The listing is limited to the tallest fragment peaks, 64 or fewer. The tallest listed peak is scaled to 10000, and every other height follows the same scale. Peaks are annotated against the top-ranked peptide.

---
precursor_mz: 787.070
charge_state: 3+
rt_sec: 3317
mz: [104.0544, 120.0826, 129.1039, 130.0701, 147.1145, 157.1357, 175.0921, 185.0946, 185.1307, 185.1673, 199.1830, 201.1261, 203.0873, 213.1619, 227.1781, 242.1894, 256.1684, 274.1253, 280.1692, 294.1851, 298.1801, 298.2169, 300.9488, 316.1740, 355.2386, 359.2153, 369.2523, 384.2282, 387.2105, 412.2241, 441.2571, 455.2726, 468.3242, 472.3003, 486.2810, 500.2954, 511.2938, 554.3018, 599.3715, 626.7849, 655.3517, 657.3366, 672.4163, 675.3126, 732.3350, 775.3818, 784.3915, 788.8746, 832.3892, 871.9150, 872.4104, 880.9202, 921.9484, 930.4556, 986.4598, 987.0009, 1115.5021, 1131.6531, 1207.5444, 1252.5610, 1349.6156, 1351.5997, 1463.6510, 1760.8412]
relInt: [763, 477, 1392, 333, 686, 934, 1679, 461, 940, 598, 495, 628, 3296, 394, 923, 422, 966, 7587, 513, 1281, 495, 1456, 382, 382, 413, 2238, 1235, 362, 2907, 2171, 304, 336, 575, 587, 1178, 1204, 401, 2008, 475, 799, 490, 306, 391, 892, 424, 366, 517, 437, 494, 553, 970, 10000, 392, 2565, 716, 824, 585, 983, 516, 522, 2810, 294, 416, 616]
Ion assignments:
147.1145: y1 +K
294.1851: y2 +F
554.3018: y4 +PY
655.3517: y5 +T
784.3915: y6 +E
986.4598: y8 +SD
1115.5021: y9 +E
1252.5610: y10 +H
626.7849: y10 2+
1349.6156: y11 +P
675.3126: y11 2+
1463.6510: y12 +N
732.3350: y12 2+
788.8746: y13 2+ +L
832.3892: y14 2+ +S
1760.8412: y15 +P
880.9202: y15 2+
930.4556: y16 2+ +V
987.0009: y17 2+ +L
203.0873: b2 +MA
274.1253: b3 +A
387.2105: b4 +I
500.2954: b5 +L
599.3715: b6 +V
129.1039: y1-H2O
871.9150: y15-H2O 2+
872.4104: y15-NH3 2+
921.9484: y16-NH3 2+
175.0921: a2
359.2153: a4
472.3003: a5
157.1357: int. AI-CO
185.0946: int. PS
185.1307: int. AI
185.1673: int. LV-CO
199.1830: int. IL-CO
201.1261: int. SL
213.1619: int. LV
227.1781: int. IL
256.1684: int. AAI
280.1692: int. PSL-H2O
298.1801: int. PSL
298.2169: int. AIL
369.2523: int. AAIL
412.2241: int. PSLN
104.0544: immonium M
120.0826: immonium F
Proposed sequence: MAAILVPSLNPHESDETPYFK
Estimated confidence: 99%
Close rivals: nothing close
Bonds covered: 17 of 20

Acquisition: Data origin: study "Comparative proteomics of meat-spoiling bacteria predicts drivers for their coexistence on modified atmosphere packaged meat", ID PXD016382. Recorded for this sample: material: bacterial cells; medium: meat simulation medium; time: exponential growth phase. The proteins underwent trypsin digestion. Mass spectrometer: Q Exactive HF-X. Fragmentation method: HCD.